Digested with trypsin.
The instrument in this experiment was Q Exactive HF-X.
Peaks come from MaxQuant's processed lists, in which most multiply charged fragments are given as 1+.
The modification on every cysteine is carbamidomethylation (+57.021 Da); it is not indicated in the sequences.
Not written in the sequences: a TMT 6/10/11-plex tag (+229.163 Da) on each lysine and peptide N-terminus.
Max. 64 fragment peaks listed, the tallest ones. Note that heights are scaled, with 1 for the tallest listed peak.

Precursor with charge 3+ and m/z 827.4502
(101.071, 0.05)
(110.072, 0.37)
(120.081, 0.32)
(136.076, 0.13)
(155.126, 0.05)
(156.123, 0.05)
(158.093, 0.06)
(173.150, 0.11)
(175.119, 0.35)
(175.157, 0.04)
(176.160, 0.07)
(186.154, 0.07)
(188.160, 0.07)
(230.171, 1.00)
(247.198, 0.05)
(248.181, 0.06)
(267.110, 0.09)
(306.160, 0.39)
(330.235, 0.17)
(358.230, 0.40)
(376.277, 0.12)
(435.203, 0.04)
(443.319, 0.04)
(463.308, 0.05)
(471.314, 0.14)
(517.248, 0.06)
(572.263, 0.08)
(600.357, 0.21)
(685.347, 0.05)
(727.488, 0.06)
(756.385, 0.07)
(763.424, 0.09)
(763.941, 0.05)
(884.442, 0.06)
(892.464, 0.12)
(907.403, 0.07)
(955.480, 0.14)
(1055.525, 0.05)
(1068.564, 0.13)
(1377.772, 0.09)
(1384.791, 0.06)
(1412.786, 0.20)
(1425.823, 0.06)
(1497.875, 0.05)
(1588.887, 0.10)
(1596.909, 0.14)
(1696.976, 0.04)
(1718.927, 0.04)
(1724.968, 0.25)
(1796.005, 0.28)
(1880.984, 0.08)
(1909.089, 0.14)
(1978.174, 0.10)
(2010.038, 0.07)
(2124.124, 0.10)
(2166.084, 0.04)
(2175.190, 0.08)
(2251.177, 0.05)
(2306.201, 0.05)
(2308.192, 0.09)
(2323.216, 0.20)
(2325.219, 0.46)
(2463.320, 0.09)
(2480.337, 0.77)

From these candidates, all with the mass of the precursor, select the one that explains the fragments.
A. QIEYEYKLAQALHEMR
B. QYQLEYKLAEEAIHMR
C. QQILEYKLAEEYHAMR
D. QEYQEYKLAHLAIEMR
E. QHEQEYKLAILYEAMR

A fits best. Matches (b and y ions) = 25 for A, 8 for B, 5 for C, 6 for D and 5 for E.

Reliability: firm
Matched peaks: intact tag at 230.171 | parent at 2480.337 | b1 at 358.230 | y2 at 306.160 | imm H at 110.072 | y1 at 175.119 | b11 at 1796.005 | b10 at 1724.968 | b3 at 600.357 | b7 at 1412.786 | a1 at 330.235 | b2 at 471.314 | b12 at 1909.089 | y8 at 955.480 | b9 at 1596.909 | imm Y at 136.076 | y9 at 1068.564 | b5 at 892.464 | y11 at 1588.887 | b4 at 763.424 | internal HE at 267.110 | b14 at 2175.190 | y13 at 1880.984 | y4 at 572.263 | y6 at 756.385 | y14 at 2010.038 | y10 at 1425.823 | a7 at 1384.791 | y1-NH3 at 158.093 | y7 at 884.442 | y5 at 685.347 | imm Q at 101.071 | b6 at 1055.525 | y3 at 435.203 | a10 at 1696.976 | a2 at 443.319